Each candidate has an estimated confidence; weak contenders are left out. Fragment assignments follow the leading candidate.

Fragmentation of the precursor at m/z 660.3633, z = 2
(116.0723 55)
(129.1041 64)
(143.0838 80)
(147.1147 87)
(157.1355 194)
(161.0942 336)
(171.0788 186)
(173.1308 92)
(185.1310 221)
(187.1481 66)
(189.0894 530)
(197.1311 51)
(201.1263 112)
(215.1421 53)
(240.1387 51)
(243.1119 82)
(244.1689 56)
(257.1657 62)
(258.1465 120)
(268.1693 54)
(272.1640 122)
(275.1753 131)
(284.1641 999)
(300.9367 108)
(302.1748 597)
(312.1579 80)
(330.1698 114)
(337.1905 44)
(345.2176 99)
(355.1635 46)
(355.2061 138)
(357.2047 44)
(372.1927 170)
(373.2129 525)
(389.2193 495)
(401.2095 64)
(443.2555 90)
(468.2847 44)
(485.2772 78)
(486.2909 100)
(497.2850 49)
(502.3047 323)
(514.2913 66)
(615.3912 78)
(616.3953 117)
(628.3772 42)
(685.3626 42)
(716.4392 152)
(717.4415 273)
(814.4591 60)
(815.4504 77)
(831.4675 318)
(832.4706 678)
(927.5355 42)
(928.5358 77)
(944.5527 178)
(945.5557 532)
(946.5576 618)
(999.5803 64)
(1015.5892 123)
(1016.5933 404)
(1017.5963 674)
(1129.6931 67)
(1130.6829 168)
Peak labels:
y1 +K	147.1147
y2 +P	244.1689
b2 +LT	215.1421
b2-H2O	197.1311
b3-H2O	268.1693
Proposed peptides: {"LTAFQSEWLPK": "tentative", "NGMALKVMNVNK picked at isotope +1": "speculative"}
The fragments do not clearly separate these candidates.

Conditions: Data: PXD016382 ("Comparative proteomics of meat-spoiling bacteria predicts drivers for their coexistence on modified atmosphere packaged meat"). Recorded for this sample: material: bacterial cells; medium: meat simulation medium; time: exponential growth phase. Protease for the digest: trypsin. Acquisition details: instrument Q Exactive HF-X, fragmentation HCD.